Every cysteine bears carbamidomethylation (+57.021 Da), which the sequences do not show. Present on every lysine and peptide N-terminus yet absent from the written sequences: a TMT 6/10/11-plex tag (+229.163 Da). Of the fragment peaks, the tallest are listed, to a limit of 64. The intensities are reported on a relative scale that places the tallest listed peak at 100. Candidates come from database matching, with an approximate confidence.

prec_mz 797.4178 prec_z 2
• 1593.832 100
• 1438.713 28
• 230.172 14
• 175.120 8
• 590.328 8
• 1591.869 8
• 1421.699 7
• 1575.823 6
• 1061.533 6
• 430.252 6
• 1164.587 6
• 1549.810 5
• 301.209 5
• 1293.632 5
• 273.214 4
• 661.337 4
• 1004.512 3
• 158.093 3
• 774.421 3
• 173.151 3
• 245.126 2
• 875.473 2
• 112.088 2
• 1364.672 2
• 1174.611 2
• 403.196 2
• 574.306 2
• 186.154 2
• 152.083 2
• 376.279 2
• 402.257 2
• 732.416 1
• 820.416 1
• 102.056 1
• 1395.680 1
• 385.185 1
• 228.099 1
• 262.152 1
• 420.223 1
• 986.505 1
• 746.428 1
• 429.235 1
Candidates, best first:
  AEGSSITEGIGTSR, probability 99%
PTMs: only the fixed ones
Molecular formula: C62[13C]4H113N18[15N]O26
Calculated mass: 1592.8209 Da
Precursor error: +0.1 ppm
Explained intensity: 74%
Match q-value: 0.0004
Protein: Cysteine synthase (cysK2, Q0KAG7)
Protein's organism: Cupriavidus necator
Measured neutral mass: 1592.821 Da
Stretches of unproven order: G3-S4, G11-T12
What each peak is:
• 1593.832 100 <precursor>
• 1438.713 28 <?>
• 230.172 14 <intact tag>
• 175.120 8 <y1>
• 590.328 8 <y6>
• 1591.869 8 <?>
• 1421.699 7 <?>
• 1575.823 6 <?>
• 1061.533 6 <b9>
• 430.252 6 <b2>
• 1164.587 6 <y12>
• 1549.810 5 <?>
• 301.209 5 <b1>
• 1293.632 5 <y13>
• 273.214 4 <a1>
• 661.337 4 <b5>
• 1004.512 3 <b8>
• 158.093 3 <y1-NH3>
• 774.421 3 <b6>
• 173.151 3 <?>
• 245.126 2 <y2-NH3>
• 875.473 2 <b7>
• 112.088 2 <R-NH3 immonium>
• 1364.672 2 <?>
• 1174.611 2 <b10>
• 403.196 2 <y4-NH3>
• 574.306 2 <b4>
• 186.154 2 <?>
• 152.083 2 <?>
• 376.279 2 <?>
• 402.257 2 <a2>
• 732.416 1 <?>
• 820.416 1 <y8>
• 102.056 1 <E immonium>
• 1395.680 1 <?>
• 385.185 1 <?>
• 228.099 1 <?>
• 262.152 1 <y2>
• 420.223 1 <y4>
• 986.505 1 <b8-H2O>
• 746.428 1 <a6>
• 429.235 1 <?>

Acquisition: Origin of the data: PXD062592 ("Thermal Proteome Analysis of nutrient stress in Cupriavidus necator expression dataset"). The sample comes from Cupriavidus necator H16. Sample conditions: strain: H16; material: cells. The protein sample was treated with trypsin for digestion. The experiment used Q Exactive as its mass spectrometer. Fragment m/z values are singly charged equivalents where a charge could be assigned, and as recorded otherwise.